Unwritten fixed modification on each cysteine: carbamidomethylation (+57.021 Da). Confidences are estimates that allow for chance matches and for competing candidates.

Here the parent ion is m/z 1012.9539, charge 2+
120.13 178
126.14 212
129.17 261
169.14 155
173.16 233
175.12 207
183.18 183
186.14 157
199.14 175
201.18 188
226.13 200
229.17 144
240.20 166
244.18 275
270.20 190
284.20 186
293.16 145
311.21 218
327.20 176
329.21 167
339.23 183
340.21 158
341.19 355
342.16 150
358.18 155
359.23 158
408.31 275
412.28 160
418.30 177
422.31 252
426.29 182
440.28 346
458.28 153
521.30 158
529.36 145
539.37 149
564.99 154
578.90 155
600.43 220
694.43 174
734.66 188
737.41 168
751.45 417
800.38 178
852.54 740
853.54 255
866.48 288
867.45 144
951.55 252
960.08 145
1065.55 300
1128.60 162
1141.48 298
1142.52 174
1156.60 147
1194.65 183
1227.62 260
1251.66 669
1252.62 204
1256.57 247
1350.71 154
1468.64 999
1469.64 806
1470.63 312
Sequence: VGSITVPDDCDEFQWTR (confident, 99%)
Mods: only the fixed ones | Chemical formula: C87H129N23O31S | Precursor error: -0.6 ppm | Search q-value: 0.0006 | Protein: Dynamin N-terminal domain-containing protein (A0A913XXL3) | Residues: 727-743 | Order not shown by the fragments: V1-S3, I4-T5, P7-D8, C10-D11, F13-T16
Annotation:
- Imm-F, 120.13
- a2, 129.17
- y1, 175.12
- b3-H2O, 226.13
- b3, 244.18
- a4, 329.21
- b4-H2O, 339.23
- b5-H2O, 440.28
- b5, 458.28
- a6, 529.36
- b6-H2O, 539.37
- y5, 737.41
- b8-H2O, 751.45
- y6, 866.48
- y6 13C, 867.45
- y8, 1141.48
- y8 13C, 1142.52
- y9, 1256.57
- y11, 1468.64
- y11 13C, 1469.64

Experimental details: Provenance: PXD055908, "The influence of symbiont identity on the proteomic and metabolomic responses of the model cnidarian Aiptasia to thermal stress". The sample originates from Exaiptasia diaphana. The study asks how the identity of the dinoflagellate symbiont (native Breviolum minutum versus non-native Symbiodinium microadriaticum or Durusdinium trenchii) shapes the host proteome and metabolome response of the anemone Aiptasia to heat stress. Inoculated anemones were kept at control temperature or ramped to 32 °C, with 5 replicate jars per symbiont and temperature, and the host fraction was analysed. The sample: material: host tissue fraction (symbionts removed). Digested with trypsin. The fragmentation method was HCD, and the measurements were made on Orbitrap Fusion Lumos. Expect fragment mass errors of up to 0.5 m/z.